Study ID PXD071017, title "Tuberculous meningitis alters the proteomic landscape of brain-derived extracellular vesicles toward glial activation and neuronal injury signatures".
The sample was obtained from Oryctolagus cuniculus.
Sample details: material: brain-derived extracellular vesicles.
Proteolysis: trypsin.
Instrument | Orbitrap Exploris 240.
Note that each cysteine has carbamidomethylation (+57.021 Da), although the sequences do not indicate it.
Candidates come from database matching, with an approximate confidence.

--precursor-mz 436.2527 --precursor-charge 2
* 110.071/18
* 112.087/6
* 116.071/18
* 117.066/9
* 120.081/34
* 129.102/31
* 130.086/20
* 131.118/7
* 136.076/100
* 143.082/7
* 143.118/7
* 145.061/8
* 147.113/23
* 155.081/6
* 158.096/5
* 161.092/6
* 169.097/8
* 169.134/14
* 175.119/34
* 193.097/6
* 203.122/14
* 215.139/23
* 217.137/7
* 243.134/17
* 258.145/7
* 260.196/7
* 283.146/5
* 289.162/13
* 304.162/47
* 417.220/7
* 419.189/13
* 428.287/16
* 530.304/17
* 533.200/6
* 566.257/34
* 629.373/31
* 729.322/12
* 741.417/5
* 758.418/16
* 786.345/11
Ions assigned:
R-NH3 immonium 112.087
y1 175.119
a2 215.139
b2 243.134
y3 417.220
y4 530.304
y5 629.373
y6 758.418
Peptide candidates:
1. LEVLNQR (confidence 0.99)
PTMs: none
Calculated monoisotopic mass: 870.4923 Da
Precursor error: -1.7 ppm
Bonds covered: 5 of 6
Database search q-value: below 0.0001
Protein: Dystonin (DST, G1T6S4)
Position in protein: 4419-4425
Organism: Oryctolagus cuniculus
Residues the ladder does not order: N5-Q6
Likely also present: SGYFDER (2+), giving b2 145.061, y2 304.162, y3 419.189, y4 566.257, y5 729.322, y6 786.345